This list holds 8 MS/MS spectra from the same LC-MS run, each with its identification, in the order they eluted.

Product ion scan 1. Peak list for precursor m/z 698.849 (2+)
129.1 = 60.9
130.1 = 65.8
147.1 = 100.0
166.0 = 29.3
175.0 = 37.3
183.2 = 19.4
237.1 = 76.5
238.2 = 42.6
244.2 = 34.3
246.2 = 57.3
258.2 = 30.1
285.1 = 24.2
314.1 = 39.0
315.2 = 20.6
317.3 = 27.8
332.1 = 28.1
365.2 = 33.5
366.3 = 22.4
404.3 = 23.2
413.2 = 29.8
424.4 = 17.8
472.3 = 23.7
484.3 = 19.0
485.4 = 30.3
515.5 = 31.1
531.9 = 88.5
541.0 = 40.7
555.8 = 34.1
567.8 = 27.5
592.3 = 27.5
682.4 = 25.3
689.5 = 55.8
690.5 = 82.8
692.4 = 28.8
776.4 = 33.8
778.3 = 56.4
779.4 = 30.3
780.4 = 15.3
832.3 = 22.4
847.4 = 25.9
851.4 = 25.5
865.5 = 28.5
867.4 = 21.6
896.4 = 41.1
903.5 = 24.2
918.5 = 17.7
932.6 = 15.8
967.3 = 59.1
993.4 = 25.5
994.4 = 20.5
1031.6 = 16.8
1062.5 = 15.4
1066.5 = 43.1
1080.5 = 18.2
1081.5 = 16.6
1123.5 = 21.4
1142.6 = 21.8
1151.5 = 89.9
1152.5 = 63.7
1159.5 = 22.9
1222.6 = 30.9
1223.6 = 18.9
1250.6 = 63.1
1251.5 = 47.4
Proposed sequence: RFEECISQSAVK
Est. probability: 90%
Close rivals: none close
Measured neutral mass: 1395.683 Da
Peak annotations:
| m/z | ion |
|---|---|
| 129.1 | a1+ |
| 147.1 | y1+ |
| 246.2 | y2+ |
| 317.3 | y3+ |
| 404.3 | y4+ |
| 689.5 | prec-H2O++ |
| 778.3 | b6+ |
| 779.4 | b6+ 13C |
| 847.4 | b7-H2O+ |
| 865.5 | b7+ |
| 993.4 | b8+ |
| 994.4 | b8+ 13C |
| 1062.5 | b9-H2O+ |
| 1080.5 | b9+ |
| 1123.5 | a10+ |
| 1151.5 | b10+ |
| 1152.5 | b10+ 13C |
| 1250.6 | b11+ |
| 1251.5 | b11+ 13C |

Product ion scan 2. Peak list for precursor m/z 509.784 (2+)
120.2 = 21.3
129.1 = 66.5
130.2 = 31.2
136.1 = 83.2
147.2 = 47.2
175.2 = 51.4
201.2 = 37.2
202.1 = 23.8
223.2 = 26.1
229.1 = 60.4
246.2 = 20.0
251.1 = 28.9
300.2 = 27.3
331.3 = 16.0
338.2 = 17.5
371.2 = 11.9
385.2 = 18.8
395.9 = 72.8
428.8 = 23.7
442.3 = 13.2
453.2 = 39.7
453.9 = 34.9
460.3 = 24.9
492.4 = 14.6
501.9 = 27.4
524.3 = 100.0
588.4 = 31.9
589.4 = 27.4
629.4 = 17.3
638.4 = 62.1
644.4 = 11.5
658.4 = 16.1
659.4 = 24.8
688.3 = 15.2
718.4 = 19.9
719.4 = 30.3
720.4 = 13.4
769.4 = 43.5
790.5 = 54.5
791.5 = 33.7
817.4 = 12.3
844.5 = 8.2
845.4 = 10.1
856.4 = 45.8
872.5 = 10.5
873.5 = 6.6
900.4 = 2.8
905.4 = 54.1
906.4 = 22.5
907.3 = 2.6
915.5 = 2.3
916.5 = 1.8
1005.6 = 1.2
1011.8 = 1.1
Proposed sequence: LDAMKELAK
Est. probability: 99%
Close rivals: none close
Elemental formula: C44H79N11O14S | Calculated monoisotopic mass: 1017.5529 Da | Matched intensity: 45% | Measured neutral mass: 1017.553 Da | Order taken from the database: L7-A8
Peak annotations:
| m/z | ion |
|---|---|
| 129.1 | y1-H2O+ |
| 147.2 | y1+ |
| 201.2 | a2+ |
| 229.1 | b2+ |
| 300.2 | b3+ |
| 331.3 | y3+ |
| 395.9 | y7++ |
| 442.3 | y4-H2O+ |
| 453.2 | y8++ |
| 460.3 | y4+ |
| 588.4 | y5+ |
| 688.3 | b6+ |
| 719.4 | y6+ |
| 720.4 | y6+ 13C |
| 790.5 | y7+ |
| 791.5 | y7+ 13C |
| 844.5 | a8+ |
| 872.5 | b8+ |
| 873.5 | b8+ 13C |
| 905.4 | y8+ |
| 906.4 | y8+ 13C |

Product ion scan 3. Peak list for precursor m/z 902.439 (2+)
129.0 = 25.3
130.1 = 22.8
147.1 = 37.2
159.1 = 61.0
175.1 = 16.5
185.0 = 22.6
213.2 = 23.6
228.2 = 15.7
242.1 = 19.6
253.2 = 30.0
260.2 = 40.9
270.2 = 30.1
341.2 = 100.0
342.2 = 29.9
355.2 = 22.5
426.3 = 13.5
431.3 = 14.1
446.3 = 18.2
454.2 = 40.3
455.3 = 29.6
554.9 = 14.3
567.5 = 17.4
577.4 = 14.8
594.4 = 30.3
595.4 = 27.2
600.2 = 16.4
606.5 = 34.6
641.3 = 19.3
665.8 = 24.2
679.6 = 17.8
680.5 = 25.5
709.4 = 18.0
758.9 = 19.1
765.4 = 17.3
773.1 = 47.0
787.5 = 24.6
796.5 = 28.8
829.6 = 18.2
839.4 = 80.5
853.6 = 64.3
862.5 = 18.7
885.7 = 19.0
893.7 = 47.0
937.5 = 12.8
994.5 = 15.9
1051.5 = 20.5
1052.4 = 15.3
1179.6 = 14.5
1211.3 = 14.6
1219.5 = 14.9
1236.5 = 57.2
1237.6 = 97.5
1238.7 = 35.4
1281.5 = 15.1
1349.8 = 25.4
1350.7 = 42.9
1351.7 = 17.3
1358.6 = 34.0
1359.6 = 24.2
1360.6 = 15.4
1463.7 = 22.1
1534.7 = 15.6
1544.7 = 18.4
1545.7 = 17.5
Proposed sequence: IRPHEMTENCFWIK
Est. probability: 90%
Close rivals: none close
Measured neutral mass: 1802.863 Da
Peak annotations:
| m/z | ion |
|---|---|
| 129.0 | y1-H2O+ |
| 147.1 | y1+ |
| 159.1 | imm(W) |
| 242.1 | a2+ or y2-H2O+ |
| 253.2 | b2-NH3+ |
| 260.2 | y2+ |
| 270.2 | b2+ |
| 446.3 | y3+ |
| 554.9 | b9++ |
| 577.4 | y9-H2O++ |
| 606.5 | b10++ |
| 758.9 | y12-H2O++ |
| 773.1 | b12++ |
| 829.6 | b13++ |
| 893.7 | prec-H2O++ |
| 994.5 | b8+ |
| 1211.3 | b10+ |
| 1358.6 | b11+ |
| 1359.6 | b11+ 13C |
| 1534.7 | y12+ |
| 1544.7 | b12+ |
| 1545.7 | b12+ 13C |

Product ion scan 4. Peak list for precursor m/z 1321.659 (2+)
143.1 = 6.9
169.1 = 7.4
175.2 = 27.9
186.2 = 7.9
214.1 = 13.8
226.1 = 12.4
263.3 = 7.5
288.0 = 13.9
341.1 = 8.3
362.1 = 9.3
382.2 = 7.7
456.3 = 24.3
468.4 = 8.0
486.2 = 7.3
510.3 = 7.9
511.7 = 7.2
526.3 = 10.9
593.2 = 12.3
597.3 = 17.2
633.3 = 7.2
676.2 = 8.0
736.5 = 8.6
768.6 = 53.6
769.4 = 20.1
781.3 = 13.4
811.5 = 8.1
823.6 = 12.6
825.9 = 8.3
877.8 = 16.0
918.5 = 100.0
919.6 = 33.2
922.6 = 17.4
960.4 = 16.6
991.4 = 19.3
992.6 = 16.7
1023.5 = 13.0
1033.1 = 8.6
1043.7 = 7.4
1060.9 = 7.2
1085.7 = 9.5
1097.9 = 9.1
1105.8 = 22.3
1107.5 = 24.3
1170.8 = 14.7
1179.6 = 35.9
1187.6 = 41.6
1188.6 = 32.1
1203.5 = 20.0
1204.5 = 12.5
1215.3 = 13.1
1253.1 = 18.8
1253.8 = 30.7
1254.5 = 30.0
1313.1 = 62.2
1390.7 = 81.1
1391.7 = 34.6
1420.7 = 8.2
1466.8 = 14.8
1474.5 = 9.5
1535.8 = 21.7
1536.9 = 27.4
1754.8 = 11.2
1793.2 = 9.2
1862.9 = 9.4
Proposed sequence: AAAAPGASPSPGGDAAWSEAGPGPRPLAR
Est. probability: 90%
Close rivals: none close
Elemental formula: C114H176N36O37 | Calculated monoisotopic mass: 2641.2997 Da | Matched intensity: 34% | Measured neutral mass: 2641.303 Da | Order taken from the database: G6-A7, P9-S10, P11-G13, A15-E19, A20-R25, P26-A28
Peak annotations:
| m/z | ion |
|---|---|
| 143.1 | b2+ |
| 175.2 | y1+ |
| 186.2 | a3+ |
| 214.1 | b3+ |
| 341.1 | y3-H2O+ |
| 382.2 | b5+ |
| 456.3 | y4+ |
| 510.3 | b7+ |
| 597.3 | b8+ |
| 676.2 | b9-H2O+ |
| 768.6 | y15++ |
| 781.3 | b10+ |
| 825.9 | y16++ |
| 922.6 | y19-H2O++ |
| 991.4 | y10+ |
| 1023.5 | y21++ |
| 1107.5 | b14+ |
| 1179.6 | y25++ |
| 1215.3 | y26++ |
| 1313.1 | prec-H2O++ |
| 1535.8 | y15+ |

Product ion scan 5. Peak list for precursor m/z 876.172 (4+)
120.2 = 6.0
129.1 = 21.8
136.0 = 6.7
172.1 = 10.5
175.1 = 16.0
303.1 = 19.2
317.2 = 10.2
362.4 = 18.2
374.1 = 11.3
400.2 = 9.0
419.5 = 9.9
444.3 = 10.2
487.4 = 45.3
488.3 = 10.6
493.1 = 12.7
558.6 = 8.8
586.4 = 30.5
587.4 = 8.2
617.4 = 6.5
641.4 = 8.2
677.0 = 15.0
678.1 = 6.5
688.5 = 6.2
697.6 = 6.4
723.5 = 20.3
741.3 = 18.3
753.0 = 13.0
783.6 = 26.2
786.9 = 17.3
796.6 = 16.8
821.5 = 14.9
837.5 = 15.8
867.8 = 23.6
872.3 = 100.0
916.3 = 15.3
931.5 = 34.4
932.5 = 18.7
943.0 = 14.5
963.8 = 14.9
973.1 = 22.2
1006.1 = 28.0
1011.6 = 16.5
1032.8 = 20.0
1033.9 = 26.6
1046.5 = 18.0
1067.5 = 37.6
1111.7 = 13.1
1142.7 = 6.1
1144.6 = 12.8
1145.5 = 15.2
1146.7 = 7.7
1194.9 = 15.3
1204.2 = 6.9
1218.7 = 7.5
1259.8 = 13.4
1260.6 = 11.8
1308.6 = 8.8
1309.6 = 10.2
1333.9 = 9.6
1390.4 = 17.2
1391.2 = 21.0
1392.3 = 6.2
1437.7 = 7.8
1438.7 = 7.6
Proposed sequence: NGMAIIRPPGHHAQHSLMDGYCMFNHVAVAAR
Est. probability: 90%
Close rivals: none close
Measured neutral mass: 3500.659 Da
Peak annotations:
| m/z | ion |
|---|---|
| 120.2 | imm(F) |
| 136.0 | imm(Y) |
| 172.1 | b2+ |
| 175.1 | y1+ |
| 303.1 | b3+ |
| 317.2 | y3+ |
| 362.4 | y7++ |
| 374.1 | b4+ |
| 419.5 | y8++ |
| 487.4 | y5+ |
| 488.3 | y5+ 13C |
| 558.6 | y10++ |
| 586.4 | y6+ |
| 587.4 | y6+ 13C |
| 641.4 | b12++ |
| 677.0 | b13++ |
| 723.5 | y7+ |
| 741.3 | y20+++ or b14++ |
| 786.9 | y21+++ |
| 796.6 | b22+++ |
| 837.5 | y8+ |
| 916.3 | y25+++ |
| 943.0 | y17++ |
| 973.1 | b26+++ |
| 1006.1 | y27+++ or b27+++ |
| 1011.6 | y18++ |
| 1032.8 | b19++ |
| 1067.5 | y29+++ |
| 1142.7 | b21++ |
| 1144.6 | b11+ |
| 1218.7 | y11+ |
| 1259.8 | b23++ |
| 1390.4 | b25++ |

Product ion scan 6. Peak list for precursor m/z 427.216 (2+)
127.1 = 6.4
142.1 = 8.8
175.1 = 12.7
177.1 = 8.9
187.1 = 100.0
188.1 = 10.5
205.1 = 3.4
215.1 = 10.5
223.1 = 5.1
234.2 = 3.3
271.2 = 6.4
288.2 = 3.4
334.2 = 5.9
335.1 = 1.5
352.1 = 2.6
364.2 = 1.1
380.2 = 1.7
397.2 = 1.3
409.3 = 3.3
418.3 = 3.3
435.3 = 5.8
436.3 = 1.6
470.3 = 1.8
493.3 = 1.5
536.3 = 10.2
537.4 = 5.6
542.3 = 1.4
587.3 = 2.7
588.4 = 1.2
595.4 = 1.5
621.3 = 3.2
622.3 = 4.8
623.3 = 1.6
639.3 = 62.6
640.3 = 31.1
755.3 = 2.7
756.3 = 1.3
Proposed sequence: DVCTFLR
Est. probability: 90%
Close rivals: none close
Measured neutral mass: 852.417 Da
Peak annotations:
| m/z | ion |
|---|---|
| 175.1 | y1+ |
| 187.1 | a2+ |
| 215.1 | b2+ |
| 271.2 | y2-NH3+ |
| 288.2 | y2+ |
| 435.3 | y3+ |
| 436.3 | y3+ 13C |
| 536.3 | y4+ |
| 621.3 | y5-H2O+ |
| 622.3 | y5-NH3+ |
| 623.3 | y5-NH3+ 13C |
| 639.3 | y5+ |
| 640.3 | y5+ 13C |

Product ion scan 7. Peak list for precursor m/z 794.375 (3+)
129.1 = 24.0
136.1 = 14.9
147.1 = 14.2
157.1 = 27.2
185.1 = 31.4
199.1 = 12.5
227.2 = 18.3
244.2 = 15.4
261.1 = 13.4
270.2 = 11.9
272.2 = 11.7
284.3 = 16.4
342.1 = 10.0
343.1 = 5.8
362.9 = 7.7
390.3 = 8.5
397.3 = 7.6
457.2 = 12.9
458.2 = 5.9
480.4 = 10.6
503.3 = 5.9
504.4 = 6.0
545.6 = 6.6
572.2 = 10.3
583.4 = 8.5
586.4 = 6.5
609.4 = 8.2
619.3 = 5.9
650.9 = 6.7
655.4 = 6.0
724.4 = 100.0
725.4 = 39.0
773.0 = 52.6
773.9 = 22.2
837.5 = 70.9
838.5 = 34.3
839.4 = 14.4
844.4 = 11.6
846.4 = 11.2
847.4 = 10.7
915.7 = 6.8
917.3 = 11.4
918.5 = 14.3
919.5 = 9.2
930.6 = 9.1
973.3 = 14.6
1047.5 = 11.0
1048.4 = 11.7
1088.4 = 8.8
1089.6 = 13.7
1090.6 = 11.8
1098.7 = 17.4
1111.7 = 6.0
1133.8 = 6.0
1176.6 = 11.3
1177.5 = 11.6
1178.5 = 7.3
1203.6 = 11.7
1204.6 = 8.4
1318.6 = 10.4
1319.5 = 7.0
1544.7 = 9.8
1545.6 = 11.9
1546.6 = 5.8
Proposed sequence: RIPLEDIPEDDDECSAWLHK
Est. probability: 90%
Close rivals: none close
Measured neutral mass: 2380.103 Da
Peak annotations:
| m/z | ion |
|---|---|
| 129.1 | a1+ or y1-H2O+ |
| 147.1 | y1+ |
| 199.1 | y3++ |
| 270.2 | b2+ |
| 284.3 | y2+ |
| 362.9 | b6++ |
| 397.3 | y3+ |
| 480.4 | b4+ |
| 583.4 | y4+ |
| 609.4 | b5+ |
| 650.9 | y11-H2O++ |
| 724.4 | b6+ or y12++ |
| 773.0 | y13++ |
| 837.5 | b7+ |
| 838.5 | b7+ 13C |
| 844.4 | y7+ |
| 1047.5 | y18-H2O++ |
| 1088.4 | y9+ |
| 1203.6 | y10+ |
| 1204.6 | y10+ 13C |
| 1318.6 | y11+ |
| 1319.5 | y11+ 13C |
| 1544.7 | y13+ |

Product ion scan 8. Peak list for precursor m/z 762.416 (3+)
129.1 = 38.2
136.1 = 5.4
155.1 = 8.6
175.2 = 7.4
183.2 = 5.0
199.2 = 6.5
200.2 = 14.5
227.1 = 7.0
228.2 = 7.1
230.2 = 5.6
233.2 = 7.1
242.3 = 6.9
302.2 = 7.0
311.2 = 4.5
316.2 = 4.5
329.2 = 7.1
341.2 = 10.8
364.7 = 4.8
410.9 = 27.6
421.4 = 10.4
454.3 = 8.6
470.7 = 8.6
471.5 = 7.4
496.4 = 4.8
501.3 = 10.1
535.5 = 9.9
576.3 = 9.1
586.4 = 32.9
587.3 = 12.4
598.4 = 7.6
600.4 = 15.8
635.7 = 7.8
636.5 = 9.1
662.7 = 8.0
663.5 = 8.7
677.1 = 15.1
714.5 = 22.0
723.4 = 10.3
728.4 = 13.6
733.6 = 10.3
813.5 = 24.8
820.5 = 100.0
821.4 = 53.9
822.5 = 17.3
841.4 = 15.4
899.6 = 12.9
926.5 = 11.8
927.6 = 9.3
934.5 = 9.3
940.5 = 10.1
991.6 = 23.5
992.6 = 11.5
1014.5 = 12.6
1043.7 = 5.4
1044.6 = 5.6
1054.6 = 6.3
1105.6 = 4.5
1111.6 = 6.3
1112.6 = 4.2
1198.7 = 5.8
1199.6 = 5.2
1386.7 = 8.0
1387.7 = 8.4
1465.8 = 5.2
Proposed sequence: AKEEITKVPENLLPFAVQCR
Est. probability: 90%
Close rivals: none close
Measured neutral mass: 2284.226 Da
Peak annotations:
| m/z | ion |
|---|---|
| 175.2 | y1+ |
| 183.2 | b2-NH3+ |
| 200.2 | b2+ |
| 311.2 | b3-H2O+ |
| 329.2 | b3+ |
| 410.9 | y7++ |
| 576.3 | y5+ |
| 636.5 | y11-H2O++ |
| 677.1 | b12++ |
| 723.4 | y6+ |
| 733.6 | b13++ |
| 820.5 | y7+ |
| 821.4 | y7+ 13C |
| 899.6 | b8+ |
| 940.5 | b17++ |
| 1043.7 | y18++ |
| 1386.7 | y12+ |
| 1387.7 | y12+ 13C |
| 1465.8 | b13+ |

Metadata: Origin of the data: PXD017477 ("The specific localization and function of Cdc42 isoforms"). This one is from Homo sapiens. Recorded for this sample: strain: HEK; material: cell lysate; extract: GFP-Trap immunoprecipitation, on-bead trypsin/LysC digest; time: 2 days after transfection. Cleavage enzyme: trypsin. The spectra come from Orbitrap Fusion, and fragmentation was by HCD. Low-resolution MS/MS; allow 0.5 m/z on fragment masses.